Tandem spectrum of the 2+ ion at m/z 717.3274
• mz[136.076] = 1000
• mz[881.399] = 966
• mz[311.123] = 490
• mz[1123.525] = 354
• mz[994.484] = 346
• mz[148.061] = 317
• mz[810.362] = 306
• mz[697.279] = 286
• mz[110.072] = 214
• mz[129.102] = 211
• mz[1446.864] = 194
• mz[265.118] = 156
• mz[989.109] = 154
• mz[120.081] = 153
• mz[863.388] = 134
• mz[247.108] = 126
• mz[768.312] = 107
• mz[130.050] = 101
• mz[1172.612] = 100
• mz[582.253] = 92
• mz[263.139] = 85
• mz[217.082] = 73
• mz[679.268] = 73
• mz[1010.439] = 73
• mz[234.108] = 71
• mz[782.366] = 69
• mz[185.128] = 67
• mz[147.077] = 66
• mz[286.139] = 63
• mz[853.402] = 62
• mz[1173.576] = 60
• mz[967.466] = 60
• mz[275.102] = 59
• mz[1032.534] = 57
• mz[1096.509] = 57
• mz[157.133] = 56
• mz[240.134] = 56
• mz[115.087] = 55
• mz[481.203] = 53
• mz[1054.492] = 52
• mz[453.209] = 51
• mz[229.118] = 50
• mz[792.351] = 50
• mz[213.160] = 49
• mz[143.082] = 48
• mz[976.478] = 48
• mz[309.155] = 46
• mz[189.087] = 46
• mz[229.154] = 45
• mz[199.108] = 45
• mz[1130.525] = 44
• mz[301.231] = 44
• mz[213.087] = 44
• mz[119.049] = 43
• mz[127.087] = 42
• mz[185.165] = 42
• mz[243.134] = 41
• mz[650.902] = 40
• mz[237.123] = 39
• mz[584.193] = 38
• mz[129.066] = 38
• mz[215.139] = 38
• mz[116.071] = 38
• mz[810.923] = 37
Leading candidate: IDDHTDLAIEYE (0.99)
Cleavages seen: 9 of 11
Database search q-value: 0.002
Species: Homo sapiens
Observed mass: 1432.640 Da
Assignments: H immonium 110.072 | y1-H2O 130.050 | Y immonium 136.076 | y1 148.061 | internal LA-CO 157.133 | internal LA 185.128 | internal TD-CO 189.087 | internal IE-CO 215.139 | internal TD 217.082 | b2 229.118 | internal IE 243.134 | y2 311.123 | a4 453.209 | b4 481.203 | b5 582.253 | b6-H2O 679.268 | b6 697.279 | a7 782.366 | b7-H2O 792.351 | b7 810.362 | a8 853.402 | b8-H2O 863.388 | b8 881.399 | b9-H2O 976.478 | b9 994.484 | b10 1123.525

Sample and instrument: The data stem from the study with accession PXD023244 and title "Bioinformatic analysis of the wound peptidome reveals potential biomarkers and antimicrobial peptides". The sample material stems from Homo sapiens. Sample conditions: material: wound fluid; method: Q Exactive HF-X, label free, data-dependent acquisition. Protease: none.